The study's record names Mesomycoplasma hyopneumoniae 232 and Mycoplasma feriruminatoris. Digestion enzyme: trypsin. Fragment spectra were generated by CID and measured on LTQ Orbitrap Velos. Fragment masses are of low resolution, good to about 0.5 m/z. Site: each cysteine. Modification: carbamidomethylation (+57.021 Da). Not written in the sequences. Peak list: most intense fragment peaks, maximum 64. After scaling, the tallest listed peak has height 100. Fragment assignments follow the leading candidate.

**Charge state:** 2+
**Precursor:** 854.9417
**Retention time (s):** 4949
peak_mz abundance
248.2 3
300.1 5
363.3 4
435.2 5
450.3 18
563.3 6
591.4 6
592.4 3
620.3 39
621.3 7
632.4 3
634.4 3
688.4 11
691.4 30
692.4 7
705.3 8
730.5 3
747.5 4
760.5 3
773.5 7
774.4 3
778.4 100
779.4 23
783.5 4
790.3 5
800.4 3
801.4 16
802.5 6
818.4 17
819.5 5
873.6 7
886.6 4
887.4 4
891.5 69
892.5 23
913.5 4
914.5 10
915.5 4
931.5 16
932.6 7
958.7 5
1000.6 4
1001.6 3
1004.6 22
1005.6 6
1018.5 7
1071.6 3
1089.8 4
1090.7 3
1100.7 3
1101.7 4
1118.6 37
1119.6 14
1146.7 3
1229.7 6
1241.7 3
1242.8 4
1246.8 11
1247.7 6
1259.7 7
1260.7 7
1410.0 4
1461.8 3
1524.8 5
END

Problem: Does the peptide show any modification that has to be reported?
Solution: None.

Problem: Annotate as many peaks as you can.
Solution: [(248.2, "y2+"), (363.3, "y3+"), (450.3, "y4+"), (620.3, "y6+"), (691.4, "y7+"), (778.4, "y8+"), (891.5, "y9+"), (1004.6, "y10+"), (1118.6, "y11+"), (1246.8, "y12+"), (1524.8, "y14+"), (300.1, "b3+"), (591.4, "b5+"), (705.3, "b6+"), (818.4, "b7+"), (931.5, "b8+"), (1018.5, "b9+"), (1146.7, "b11+"), (1259.7, "b12+"), (1461.8, "b14+"), (760.5, "y8-H2O+"), (873.6, "y9-H2O+"), (1100.7, "y11-H2O+"), (1101.7, "y11-NH3+"), (1229.7, "y12-NH3+"), (688.4, "b6-NH3+"), (800.4, "b7-H2O+"), (801.4, "b7-NH3+"), (913.5, "b8-H2O+"), (914.5, "b8-NH3+"), (1000.6, "b9-H2O+"), (1071.6, "b10-H2O+"), (1241.7, "b12-H2O+"), (1242.8, "b12-NH3+"), (435.2, "a4+"), (592.4, "b5+ isotope"), (621.3, "y6+ isotope"), (692.4, "y7+ isotope"), (779.4, "y8+ isotope"), (802.5, "b7-NH3+ isotope"), (819.5, "b7+ isotope"), (892.5, "y9+ isotope"), (915.5, "b8-NH3+ isotope"), (932.6, "b8+ isotope"), (1005.6, "y10+ isotope"), (1119.6, "y11+ isotope"), (1247.7, "y12+ isotope"), (1260.7, "b12+ isotope")]

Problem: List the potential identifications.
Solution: LADYQNLLSAGISDTK (99%)

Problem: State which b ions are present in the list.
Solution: b3, b5, b6, b7, b8, b9, b11, b12 and b14.

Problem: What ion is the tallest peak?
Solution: The peak at m/z 778.4 is assigned to y8+, which represents the last 8 residues (SAGISDTK), charge 1+.

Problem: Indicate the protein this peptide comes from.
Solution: P146 adhesin like-protein, p97 paralog (p146, Q5ZZM3, Mesomycoplasma hyopneumoniae), residues 900 to 915.